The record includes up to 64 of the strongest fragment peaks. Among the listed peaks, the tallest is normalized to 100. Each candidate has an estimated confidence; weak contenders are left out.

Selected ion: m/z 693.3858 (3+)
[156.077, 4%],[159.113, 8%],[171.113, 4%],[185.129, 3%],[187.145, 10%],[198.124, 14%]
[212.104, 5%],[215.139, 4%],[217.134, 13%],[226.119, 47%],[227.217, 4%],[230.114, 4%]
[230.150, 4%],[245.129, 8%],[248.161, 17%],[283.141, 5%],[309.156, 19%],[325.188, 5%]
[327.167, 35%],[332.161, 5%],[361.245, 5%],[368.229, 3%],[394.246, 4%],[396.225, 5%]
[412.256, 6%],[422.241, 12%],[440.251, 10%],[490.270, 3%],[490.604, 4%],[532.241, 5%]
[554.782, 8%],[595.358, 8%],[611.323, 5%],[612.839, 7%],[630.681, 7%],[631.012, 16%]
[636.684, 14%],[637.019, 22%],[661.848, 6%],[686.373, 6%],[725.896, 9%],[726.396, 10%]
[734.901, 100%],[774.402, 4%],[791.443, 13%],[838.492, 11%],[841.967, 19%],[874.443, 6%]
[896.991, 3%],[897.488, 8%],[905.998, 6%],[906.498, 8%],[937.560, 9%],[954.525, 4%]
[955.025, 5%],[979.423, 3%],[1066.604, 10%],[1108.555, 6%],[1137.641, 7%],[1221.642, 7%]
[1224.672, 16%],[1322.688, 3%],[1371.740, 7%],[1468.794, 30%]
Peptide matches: {"GLPQTIPFSAEVSRPHITK": 0.99}
Modifications: none | Chemical formula: C94H152N26O27 | Calculated monoisotopic mass: 2077.1320 Da | Precursor mass error: +1.7 ppm | Share of listed intensity explained: 81% | Bond coverage: 14 of 18 | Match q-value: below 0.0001 | Order not fixed by the main ion series: G1-L2, S13-R14, P15-H16, T18-K19
Annotation: 734.901 [y13++], 226.119 [PQ internal], 327.167 [PQT internal], 1468.794 [y13+], 637.019 [y17+++ isotope], 309.156 [PQT-H2O internal], 841.967 [y15++], 248.161 [y2+], 1224.672 [y11+], 636.684 [y17+++], 198.124 [PQ-CO internal], 791.443 [y14++], 217.134 [PF-CO internal], 838.492 [y7+], 187.145 [TI-CO internal], 1066.604 [y9+], 726.396 [y13-H2O++ isotope], 440.251 [LPQT internal], 725.896 [y13-H2O++], 937.560 [y8+], 897.488 [y16-NH3++], 595.358 [y5+], 906.498 [y16++ isotope], 245.129 [PF internal], 1137.641 [y10+], 612.839 [y11++], 1371.740 [y12+], 905.998 [y16++], 686.373 [y12++], 396.225 [b4+], 332.161 [PFS internal], 212.104 [QT-H2O internal], 532.241 [PFSAE internal], 361.245 [y3+], 955.025 [y17++ isotope], 230.114 [QT internal], 215.139 [TI internal], 230.150 [y2-H2O+], 171.113 [b2+], 954.525 [y17++], 368.229 [a4+], 896.991 [y16-H2O++]

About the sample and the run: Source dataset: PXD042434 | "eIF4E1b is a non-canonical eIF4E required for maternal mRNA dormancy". Organism: Danio rerio. Proteins were cut into peptides with trypsin. Note that fragmentation was by HCD.